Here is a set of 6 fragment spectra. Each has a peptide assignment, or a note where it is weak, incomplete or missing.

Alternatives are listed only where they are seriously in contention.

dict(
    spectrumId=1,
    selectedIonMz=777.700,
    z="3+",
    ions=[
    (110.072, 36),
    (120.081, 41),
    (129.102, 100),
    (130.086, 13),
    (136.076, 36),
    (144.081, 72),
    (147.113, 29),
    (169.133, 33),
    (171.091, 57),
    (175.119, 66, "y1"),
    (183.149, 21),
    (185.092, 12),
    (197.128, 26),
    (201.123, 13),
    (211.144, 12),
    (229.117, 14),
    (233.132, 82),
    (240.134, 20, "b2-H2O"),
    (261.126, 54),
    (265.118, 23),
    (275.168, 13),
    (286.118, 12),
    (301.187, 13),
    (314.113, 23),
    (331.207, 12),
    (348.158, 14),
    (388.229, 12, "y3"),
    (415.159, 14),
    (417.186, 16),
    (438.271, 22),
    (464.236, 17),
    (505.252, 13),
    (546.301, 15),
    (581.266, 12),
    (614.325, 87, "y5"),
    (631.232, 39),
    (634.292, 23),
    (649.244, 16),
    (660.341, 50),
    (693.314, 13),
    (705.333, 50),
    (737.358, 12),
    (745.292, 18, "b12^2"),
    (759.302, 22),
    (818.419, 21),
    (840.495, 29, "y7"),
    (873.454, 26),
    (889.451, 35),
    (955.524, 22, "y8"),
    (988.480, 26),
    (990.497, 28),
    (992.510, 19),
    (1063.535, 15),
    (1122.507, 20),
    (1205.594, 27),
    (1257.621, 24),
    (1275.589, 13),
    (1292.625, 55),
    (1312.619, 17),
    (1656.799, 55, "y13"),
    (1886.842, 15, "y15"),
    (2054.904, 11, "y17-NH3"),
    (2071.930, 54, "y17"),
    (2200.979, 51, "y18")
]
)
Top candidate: KENADDERDWDDIIPENVR at M+2
Confidence: almost certain, 99%

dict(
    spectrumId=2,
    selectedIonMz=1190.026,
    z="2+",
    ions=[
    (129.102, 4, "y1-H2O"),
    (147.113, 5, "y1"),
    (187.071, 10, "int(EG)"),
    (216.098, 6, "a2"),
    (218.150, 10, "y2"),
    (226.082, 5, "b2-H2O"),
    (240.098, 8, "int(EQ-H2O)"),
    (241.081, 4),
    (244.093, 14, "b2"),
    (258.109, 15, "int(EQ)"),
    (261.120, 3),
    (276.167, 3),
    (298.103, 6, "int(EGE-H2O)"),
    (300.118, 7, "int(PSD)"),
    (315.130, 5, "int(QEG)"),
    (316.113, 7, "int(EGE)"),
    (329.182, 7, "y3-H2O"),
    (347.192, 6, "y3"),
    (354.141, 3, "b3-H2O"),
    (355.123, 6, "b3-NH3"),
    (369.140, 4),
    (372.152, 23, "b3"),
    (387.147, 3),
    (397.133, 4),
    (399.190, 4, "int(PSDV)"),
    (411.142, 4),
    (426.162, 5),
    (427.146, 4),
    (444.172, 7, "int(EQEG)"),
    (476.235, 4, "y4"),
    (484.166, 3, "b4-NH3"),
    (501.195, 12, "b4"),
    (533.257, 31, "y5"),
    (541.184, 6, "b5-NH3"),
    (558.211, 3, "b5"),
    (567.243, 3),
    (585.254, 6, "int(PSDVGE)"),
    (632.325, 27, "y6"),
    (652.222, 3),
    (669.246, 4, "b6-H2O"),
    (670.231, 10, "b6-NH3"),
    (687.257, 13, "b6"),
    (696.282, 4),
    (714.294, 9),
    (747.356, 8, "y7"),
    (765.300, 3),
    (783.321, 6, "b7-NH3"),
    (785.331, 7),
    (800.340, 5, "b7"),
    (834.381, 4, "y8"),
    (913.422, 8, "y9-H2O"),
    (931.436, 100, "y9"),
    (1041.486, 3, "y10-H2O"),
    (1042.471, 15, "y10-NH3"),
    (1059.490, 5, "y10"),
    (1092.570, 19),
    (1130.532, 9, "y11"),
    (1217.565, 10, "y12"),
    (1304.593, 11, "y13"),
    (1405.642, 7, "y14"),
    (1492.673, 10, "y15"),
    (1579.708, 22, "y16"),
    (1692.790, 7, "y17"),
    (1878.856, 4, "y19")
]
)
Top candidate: NEQEGEISSTSSAQPSDVGEEAK
Confidence: almost certain, 99%

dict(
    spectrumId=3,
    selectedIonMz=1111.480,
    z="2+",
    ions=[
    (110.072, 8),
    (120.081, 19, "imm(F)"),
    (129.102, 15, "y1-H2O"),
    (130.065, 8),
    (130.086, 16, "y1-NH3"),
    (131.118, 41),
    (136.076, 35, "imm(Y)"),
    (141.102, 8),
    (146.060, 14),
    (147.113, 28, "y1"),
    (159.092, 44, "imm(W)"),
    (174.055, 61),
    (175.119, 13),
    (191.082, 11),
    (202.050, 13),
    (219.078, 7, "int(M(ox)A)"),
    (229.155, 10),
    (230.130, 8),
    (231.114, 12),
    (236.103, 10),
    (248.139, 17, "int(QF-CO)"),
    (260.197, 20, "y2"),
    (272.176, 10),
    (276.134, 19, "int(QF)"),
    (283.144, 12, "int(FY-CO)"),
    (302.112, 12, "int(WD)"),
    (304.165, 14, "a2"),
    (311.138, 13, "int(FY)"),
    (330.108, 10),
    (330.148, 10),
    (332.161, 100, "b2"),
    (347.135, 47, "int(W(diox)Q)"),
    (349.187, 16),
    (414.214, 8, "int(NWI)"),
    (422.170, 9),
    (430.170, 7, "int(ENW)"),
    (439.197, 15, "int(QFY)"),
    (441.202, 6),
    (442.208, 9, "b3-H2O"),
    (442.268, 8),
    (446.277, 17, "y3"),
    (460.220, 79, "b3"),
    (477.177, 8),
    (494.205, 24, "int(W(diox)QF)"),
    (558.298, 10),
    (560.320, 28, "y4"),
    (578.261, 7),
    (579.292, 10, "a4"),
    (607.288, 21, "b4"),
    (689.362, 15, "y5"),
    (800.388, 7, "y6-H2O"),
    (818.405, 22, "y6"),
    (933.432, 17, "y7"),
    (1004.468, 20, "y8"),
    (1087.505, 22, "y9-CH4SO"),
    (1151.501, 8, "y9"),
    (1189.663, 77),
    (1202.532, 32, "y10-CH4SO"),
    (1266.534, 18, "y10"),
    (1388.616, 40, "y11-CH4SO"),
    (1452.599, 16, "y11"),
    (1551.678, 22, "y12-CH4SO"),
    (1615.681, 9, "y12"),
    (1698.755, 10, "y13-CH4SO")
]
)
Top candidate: LW(diox)QFYWDM(ox)ADEENWIK
Confidence: highly likely, 90%

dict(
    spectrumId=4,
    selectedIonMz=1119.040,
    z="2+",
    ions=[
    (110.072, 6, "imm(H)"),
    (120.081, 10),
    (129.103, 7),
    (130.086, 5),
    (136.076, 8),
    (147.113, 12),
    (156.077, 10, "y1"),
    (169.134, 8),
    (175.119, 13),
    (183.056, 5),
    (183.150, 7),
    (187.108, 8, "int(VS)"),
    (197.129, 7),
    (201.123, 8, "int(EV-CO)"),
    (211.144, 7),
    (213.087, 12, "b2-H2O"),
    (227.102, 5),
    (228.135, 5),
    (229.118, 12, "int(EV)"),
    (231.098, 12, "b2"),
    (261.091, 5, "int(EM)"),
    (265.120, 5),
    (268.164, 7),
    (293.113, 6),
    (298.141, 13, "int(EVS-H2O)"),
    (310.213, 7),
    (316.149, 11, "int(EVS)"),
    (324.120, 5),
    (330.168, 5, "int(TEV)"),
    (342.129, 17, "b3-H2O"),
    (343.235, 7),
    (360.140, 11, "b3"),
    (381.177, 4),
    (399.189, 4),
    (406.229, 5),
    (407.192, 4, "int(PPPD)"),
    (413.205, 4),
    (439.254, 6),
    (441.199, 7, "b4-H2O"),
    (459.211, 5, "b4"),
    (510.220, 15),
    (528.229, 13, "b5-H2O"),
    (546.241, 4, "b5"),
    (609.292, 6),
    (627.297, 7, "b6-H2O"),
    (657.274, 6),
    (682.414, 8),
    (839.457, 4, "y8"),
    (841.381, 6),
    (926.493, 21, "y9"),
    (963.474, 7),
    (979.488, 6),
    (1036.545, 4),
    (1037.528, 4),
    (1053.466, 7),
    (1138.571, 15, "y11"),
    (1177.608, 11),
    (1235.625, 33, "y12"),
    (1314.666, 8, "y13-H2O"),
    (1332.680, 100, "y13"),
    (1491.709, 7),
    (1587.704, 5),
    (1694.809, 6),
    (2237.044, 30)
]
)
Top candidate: ETEVSVEMPPPDSPTGTITLH
Confidence: almost certain, 99%

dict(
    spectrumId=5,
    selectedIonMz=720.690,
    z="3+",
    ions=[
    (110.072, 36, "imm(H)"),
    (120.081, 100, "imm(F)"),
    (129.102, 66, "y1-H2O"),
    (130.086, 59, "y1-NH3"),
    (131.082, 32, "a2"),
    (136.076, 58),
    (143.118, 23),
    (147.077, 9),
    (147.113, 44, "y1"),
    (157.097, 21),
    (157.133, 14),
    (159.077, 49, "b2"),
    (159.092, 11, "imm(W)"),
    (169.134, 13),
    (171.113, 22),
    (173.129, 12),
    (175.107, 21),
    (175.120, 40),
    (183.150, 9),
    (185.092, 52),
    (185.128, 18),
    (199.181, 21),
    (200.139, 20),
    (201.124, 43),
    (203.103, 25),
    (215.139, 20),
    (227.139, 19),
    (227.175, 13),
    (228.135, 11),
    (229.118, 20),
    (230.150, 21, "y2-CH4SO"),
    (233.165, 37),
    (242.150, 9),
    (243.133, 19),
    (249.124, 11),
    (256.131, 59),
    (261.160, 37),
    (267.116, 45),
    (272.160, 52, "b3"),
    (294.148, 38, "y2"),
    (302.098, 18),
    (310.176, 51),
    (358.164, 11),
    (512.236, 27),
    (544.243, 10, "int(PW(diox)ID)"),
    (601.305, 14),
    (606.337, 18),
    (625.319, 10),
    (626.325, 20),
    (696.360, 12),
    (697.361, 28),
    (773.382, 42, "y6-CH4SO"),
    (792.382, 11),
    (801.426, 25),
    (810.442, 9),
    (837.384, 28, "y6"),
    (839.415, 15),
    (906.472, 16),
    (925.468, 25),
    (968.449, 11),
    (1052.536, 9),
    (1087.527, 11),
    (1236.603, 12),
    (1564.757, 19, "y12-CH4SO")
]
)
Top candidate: SALFLLEFQHHPW(diox)IDM(ox)K
Confidence: less likely, 35%

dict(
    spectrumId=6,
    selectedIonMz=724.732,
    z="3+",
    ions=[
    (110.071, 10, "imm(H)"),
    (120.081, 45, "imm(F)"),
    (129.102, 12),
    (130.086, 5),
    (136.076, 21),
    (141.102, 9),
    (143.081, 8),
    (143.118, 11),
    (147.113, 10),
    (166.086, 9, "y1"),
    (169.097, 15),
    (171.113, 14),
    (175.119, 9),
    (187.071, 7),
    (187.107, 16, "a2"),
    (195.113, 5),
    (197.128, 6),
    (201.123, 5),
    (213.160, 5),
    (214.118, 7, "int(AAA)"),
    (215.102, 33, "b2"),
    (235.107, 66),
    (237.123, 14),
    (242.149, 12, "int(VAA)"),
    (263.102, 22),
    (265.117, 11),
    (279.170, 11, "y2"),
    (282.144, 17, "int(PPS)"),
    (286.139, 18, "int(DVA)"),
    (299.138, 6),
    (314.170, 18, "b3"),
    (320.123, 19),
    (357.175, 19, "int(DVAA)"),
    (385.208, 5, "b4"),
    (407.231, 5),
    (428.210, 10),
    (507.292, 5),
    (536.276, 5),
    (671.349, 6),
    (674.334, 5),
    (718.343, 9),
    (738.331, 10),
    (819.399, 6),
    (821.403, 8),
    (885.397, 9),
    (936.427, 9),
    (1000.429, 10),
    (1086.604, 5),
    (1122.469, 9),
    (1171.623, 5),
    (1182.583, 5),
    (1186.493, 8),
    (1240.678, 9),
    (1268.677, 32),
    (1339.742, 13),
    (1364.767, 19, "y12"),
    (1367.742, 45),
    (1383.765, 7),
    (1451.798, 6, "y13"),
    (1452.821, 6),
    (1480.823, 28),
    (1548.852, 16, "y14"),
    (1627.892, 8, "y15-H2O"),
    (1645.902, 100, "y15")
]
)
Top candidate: VDVAAAPPSPHTSRPTPLVLF
Confidence: highly likely, 90%

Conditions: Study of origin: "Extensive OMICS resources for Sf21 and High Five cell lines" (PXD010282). The study covers Spodoptera frugiperda and Trichoplusia ni. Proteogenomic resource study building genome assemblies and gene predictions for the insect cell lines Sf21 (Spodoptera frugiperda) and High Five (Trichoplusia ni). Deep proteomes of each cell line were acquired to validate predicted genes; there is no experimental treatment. The proteins underwent trypsin digestion. Charge deconvolution was applied to those fragments whose charge was readable.